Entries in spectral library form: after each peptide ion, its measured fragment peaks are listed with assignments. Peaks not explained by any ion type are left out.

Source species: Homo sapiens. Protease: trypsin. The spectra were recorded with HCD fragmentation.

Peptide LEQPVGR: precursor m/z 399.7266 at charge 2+
175.119   6 y1
197.129   5 int(PV)
215.139   61 a2
232.140   28 y2
240.098   3 int(EQ-H2O)
243.134   37 b2
258.109   3 int(EQ)
331.210   4 y3
371.193   9 b3
428.262   100 y4
539.296   22 y5-NH3
556.321   51 y5
685.369   3 y6
Posterior probability: 99%

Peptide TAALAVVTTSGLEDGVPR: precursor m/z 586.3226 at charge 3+
143.119   16 int(AV-CO)
145.098   44 a2
157.134   5 int(AL-CO)
171.114   10 int(AV)
173.093   55 b2
173.129   3 int(VT-CO)
175.120   17 y1
185.130   17 int(AL)
199.145   3 int(VV)
201.124   5 int(VT)
215.140   4 int(LE-CO)
226.119   9 b3-H2O
243.135   2 int(LE)
244.130   34 b3
255.146   21 y2-NH3
256.168   17 int(AAL)
258.146   5 int(SGL)
272.126   4 int(DGV)
272.173   70 y2
284.198   5 int(LAV)
327.203   3 int(AALA)
329.219   5 a4
339.204   9 b4-H2O
357.215   8 b4
371.240   4 y3
410.243   19 b5-H2O
428.261   100 y4
499.326   4 a6
509.311   18 b6-H2O
527.322   28 b6
543.290   74 y5
626.390   14 b7
654.322   9 y6-H2O
672.334   96 y6
709.434   4 b8-H2O
785.417   18 y7
842.440   65 y8
911.466   5 y9-H2O
929.474   48 y9
1030.517   25 y10
1131.569   20 y11
Posterior probability: 99%

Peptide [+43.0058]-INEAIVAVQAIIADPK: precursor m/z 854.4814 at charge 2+
129.102   21 a1
130.086   2 y1-NH3
143.118   3 int(VA-CO)
147.112   9 y1
157.096   17 b1
157.133   2 int(AI-CO)
171.112   2 int(VA)
185.128   4 int(AI)
199.180   3 int(II-CO)
201.087   3 int(EA)
213.084   2 int(DP)
213.159   3 int(IV)
216.097   3 int(NE-CO)
226.081   4 int(NE-H2O)
226.154   3 y2-H2O
227.174   2 int(II)
228.134   13 int(VQ)
244.092   34 int(NE)
244.164   56 y2
254.113   2 b2-NH3
270.178   2 int(VAV)
271.139   25 b2
299.170   11 int(AVQ)
300.153   3 int(IAD)
313.186   3 int(QAI)
314.171   3 int(EAI)
315.129   36 int(NEA)
355.230   4 int(AIVA)
359.191   9 y3
370.206   10 int(AVQA)
372.187   3 a3
383.152   4 b3-NH3
400.180   79 b3
412.255   4 int(VQAI)
428.210   11 int(NEAI)
430.227   10 y4
454.188   3 b4-NH3
469.274   8 y9-NH3 2+
471.218   100 b4
543.312   16 y5
556.306   3 a5
584.301   47 b5
656.393   7 y6
683.370   21 b6
727.430   12 y7
754.409   17 b7
954.560   22 y9
1025.594   43 y10
1124.659   58 y11
1237.748   25 y12
1308.787   9 y13
Posterior probability: 99%

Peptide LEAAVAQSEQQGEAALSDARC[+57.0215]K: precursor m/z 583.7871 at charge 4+
101.072   41 Imm-Q
102.056   25 Imm-E
129.102   11 y1-H2O
130.086   8 y1-NH3
143.082   14 int(AA)
143.118   13 int(AV-CO)
147.113   17 y1
171.113   10 int(AV)
183.077   10 int(EA-H2O)
187.071   16 int(GE)
189.088   12 int(SE-CO)
199.072   14 int(SE-H2O)
200.104   26 int(AQ)
201.087   9 int(EA)
215.139   70 a2
217.082   23 int(SE)
240.098   25 int(EQ-H2O)
242.150   30 int(AAV)
243.134   70 b2
257.124   11 int(QQ)
258.109   19 int(EQ)
267.645   7 y4 2+
272.125   14 int(EAA)
299.171   7 int(VAQ)
307.145   10 y2
313.187   13 int(AAVA)
314.171   44 b3
345.140   17 int(QSE)
368.674   11 y6 2+
371.193   16 int(EAAV)
385.209   41 b4
425.220   20 y7 2+
456.286   15 a5
460.735   22 y8 2+
484.278   45 b5
496.254   34 y9 2+
534.283   46 y4
555.314   24 b6
560.776   9 y10 2+
580.275   8 y11-H2O 2+
589.286   100 y11 2+
644.308   28 y12-H2O 2+
644.804   56 y12-NH3 2+
649.309   15 y5
653.316   52 y12 2+
708.339   39 y13-H2O 2+
708.834   80 y13-NH3 2+
717.346   42 y13 2+
736.339   59 y6
772.859   14 y14-H2O 2+
781.867   26 y14 2+
816.372   10 y15-H2O 2+
816.873   22 y15-NH3 2+
825.376   68 y15 2+
849.426   36 y7
880.898   18 y16-NH3 2+
889.405   8 y16 2+
920.460   26 y8
924.926   22 y17 2+
991.504   23 y9
1120.535   7 y10
1177.560   16 y11
Posterior probability: 99%